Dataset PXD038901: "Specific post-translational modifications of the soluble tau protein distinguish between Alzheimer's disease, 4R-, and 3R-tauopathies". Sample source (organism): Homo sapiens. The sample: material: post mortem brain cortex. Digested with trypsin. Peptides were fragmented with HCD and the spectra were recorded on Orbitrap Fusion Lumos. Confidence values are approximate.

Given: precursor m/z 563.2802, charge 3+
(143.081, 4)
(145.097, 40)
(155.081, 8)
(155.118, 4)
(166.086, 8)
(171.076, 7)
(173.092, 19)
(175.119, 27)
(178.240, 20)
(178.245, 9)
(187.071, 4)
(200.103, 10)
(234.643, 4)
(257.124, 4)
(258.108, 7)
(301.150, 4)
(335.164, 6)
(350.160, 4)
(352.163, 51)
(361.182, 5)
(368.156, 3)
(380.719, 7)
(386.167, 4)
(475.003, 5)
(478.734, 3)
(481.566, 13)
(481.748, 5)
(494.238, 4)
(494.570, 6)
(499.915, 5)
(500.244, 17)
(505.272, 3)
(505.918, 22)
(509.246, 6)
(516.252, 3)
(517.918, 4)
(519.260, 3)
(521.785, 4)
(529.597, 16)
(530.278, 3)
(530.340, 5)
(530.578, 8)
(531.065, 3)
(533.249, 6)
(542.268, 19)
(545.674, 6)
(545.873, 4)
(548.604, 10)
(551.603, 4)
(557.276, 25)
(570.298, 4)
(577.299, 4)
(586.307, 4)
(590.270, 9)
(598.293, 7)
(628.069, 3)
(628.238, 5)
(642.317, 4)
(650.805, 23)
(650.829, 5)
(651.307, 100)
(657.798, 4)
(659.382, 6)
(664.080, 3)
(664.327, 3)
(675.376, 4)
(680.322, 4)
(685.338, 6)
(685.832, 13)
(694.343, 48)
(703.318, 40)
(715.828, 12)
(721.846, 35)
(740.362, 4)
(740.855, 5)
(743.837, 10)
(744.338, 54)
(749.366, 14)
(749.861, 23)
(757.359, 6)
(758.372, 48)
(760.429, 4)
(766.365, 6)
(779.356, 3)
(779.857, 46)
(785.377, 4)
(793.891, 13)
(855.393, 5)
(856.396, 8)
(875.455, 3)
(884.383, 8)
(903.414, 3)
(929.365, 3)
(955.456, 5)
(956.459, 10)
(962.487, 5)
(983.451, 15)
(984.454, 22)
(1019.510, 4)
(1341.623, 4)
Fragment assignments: 175.119 y1 +R, 234.643 y3(2+) +HR, 521.785 y7(2+), 586.307 y8(2+) +E, 650.829 y9(2+) +E, 694.343 y10(2+) +S, 758.372 y11(2+) +Q, 505.918 y11(3+), 793.891 y12(2+) +A, 529.597 y12(3+), 173.092 b2 +TA, 301.150 b3 +Q, 903.414 b8, 757.359 b12(2+), 335.164 y4-NH3(2+), 577.299 y8-H2O(2+), 642.317 y9-NH3(2+), 685.338 y10-H2O(2+), 685.832 y10-NH3(2+), 749.366 y11-H2O(2+), 749.861 y11-NH3(2+), 785.377 y12-NH3(2+), 155.081 b2-H2O, 145.097 a2, 557.276 precursor-H2O(3+)
Match: TAQSEETRVW[Dioxidation]HRR
Probability: 0.85
Modified residues: dioxidation on W10 | Precursor error: +0.1 ppm | Explained intensity: 32% | Bonds covered: 9 of 12 | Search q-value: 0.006 | Order not fixed by the main ion series: T7-R8, V9-W10, H11-R12